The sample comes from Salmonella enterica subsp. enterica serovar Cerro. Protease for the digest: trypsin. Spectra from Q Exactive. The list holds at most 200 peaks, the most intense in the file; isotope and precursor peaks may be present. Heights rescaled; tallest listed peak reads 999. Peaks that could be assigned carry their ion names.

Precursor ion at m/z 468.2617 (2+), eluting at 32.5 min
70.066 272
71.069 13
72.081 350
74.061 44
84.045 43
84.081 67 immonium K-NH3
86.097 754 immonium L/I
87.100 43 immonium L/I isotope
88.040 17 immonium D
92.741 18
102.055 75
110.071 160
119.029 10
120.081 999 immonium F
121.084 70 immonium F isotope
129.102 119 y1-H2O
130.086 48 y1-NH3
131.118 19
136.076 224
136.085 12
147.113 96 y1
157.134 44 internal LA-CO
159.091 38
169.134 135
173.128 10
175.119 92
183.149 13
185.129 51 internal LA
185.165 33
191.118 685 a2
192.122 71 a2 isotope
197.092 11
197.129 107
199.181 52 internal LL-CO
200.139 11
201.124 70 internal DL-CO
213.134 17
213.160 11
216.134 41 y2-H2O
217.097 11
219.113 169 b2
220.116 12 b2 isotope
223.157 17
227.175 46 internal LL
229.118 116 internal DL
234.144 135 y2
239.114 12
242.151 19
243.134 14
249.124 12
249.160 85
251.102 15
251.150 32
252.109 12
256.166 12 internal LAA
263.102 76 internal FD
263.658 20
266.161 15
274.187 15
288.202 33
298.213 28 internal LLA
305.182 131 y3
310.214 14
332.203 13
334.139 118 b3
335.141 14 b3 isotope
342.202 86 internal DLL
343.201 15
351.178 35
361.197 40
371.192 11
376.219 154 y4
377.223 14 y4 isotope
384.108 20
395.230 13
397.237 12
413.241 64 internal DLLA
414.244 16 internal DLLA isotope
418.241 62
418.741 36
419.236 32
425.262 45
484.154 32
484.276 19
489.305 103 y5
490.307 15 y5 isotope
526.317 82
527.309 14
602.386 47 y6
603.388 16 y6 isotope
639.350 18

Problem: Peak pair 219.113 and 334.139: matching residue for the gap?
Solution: A gap of 115.026 fits aspartate (D), residue mass 115.027.

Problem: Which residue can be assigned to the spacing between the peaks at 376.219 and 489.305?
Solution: Gap 113.086: leucine or isoleucine (L/I), residue mass 113.084.

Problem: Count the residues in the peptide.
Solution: It contains 9 residues.

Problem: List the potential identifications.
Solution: AFDLLAASK (99%)

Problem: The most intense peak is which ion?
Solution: That peak, m/z 120.081, is immonium F: the immonium ion of phenylalanine.